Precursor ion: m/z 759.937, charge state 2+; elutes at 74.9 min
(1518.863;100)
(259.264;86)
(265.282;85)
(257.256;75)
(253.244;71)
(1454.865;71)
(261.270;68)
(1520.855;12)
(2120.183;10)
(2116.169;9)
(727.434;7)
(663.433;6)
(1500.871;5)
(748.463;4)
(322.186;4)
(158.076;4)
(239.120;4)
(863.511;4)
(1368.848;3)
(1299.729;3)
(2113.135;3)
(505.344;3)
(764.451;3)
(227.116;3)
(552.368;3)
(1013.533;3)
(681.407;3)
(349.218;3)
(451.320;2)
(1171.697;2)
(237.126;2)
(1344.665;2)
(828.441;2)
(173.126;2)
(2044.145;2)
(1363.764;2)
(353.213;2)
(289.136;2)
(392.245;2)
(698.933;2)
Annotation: 451.320 -> y1, 552.368 -> y2, 681.407 -> y3, 828.441 -> y4, 392.245 -> b1, 863.511 -> y5-CH4SO, 1518.863 -> p
Best candidate: (tmtpro)-SLSVM(ox)ETK(tmtpro) (90%)
Formula: C53[13C]14H117N11[15N]4O21S; Monoisotopic mass: 1517.8620 Da; Backbone bonds with an ion: 5 of 7; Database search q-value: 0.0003; Organism: Cricetulus griseus; Order not shown by the fragments: L2-V4

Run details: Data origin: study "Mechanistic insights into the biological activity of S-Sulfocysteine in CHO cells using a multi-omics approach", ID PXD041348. The sample comes from Cricetulus griseus. Proteins were proteolysed with trypsin. Data were collected on timsTOF Pro.